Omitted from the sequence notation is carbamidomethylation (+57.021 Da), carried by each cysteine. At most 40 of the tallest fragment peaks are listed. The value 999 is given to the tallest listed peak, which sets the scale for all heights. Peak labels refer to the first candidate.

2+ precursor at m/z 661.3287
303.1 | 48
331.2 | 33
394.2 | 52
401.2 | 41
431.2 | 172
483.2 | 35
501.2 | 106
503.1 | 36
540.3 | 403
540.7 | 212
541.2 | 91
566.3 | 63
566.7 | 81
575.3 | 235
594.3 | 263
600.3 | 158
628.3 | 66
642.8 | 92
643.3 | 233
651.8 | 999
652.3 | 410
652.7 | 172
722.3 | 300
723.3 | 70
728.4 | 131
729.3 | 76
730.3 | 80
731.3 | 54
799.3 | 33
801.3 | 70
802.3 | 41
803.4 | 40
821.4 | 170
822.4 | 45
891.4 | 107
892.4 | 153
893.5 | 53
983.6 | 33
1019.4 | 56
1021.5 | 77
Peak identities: 303.1 (y(2)+), 431.2 (y(3)+), 594.3 (y(4)+), 722.3 (y(5)+), 821.4 (y(6)+), 892.4 (y(7)+), 1021.5 (y(8)+), 575.3 (y(9)++), 501.2 (b(5)+), 600.3 (b(6)+), 728.4 (b(7)+), 891.4 (b(8)+), 1019.4 (b(9)+), 566.3 (y(9)-H2O++), 483.2 (b(5)-H2O+), 652.3 (precursor-H2O++), 723.3 (y(5)+ isotope), 729.3 (b(7)+ isotope), 822.4 (y(6)+ isotope), 893.5 (y(7)+ isotope)
Putative IDs:
- TAQEAVQYQQR (0.99)
Elemental formula: C55H88N18O20 | Precursor error: +0.5 ppm | Share of listed intensity explained: 49% | Bonds covered: 8 of 10 | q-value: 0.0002 | From protein: Channel protein TolC (BAE27_06095, A0A1E7YNE2) | Residues: 102-112 | Neutral mass: 1320.643 Da

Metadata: Sampled organism(s): Acidithiobacillus caldus. The sample: material: planktonic cells. Digestion of the proteins employed trypsin. Note that the instrument was LTQ Orbitrap Elite. The fragment scans are low resolution (about ±0.5 m/z).